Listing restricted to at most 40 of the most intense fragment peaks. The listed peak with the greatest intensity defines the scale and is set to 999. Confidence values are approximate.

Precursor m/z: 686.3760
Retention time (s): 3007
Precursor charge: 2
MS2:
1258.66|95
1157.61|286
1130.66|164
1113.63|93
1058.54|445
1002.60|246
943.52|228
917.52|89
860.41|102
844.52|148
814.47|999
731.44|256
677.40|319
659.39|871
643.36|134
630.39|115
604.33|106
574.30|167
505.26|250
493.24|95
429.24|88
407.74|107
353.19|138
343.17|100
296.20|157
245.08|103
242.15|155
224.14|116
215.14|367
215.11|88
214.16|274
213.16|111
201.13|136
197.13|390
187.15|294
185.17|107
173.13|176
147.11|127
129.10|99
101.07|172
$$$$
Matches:
  ITVDEPLVAMQR (prob. 0.99)
Molecular formula: C59H102N16O19S
Bonds covered: 7 of 11
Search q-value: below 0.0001
From protein: ATP-binding protein (KIJ12_01820, A0A9Q3XSH8)
Position in protein: 811-822
Protein's organism: Leuconostoc gasicomitatum
Observed mass: 1370.737 Da
Explained peaks: 814.47 y7, 1058.54 y9, 197.13 b2-H2O, 215.14 b2, 187.15 a2, 1157.61 y10, 505.26 y4, 943.52 y8, 173.13 int TV-CO, 101.07 immonium Q, 296.20 b3-H2O, 201.13 int TV, 213.16 int LV, 407.74 y7^2+, 185.17 int LV-CO, 604.33 y5, 245.08 int DE, 1258.66 y11, 215.11 int VD, 429.24 b4
Apparently also in the isolation window: QLQGTITAGELLK [z=2] - 147.11 y1, 242.15 b2, 630.39 y6, 731.44 y7, 844.52 y8, 1002.60 y10, 1130.66 y11

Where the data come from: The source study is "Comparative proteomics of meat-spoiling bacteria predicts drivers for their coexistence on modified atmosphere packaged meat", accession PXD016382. Digestion enzyme: trypsin. Acquired on Q Exactive HF-X with HCD.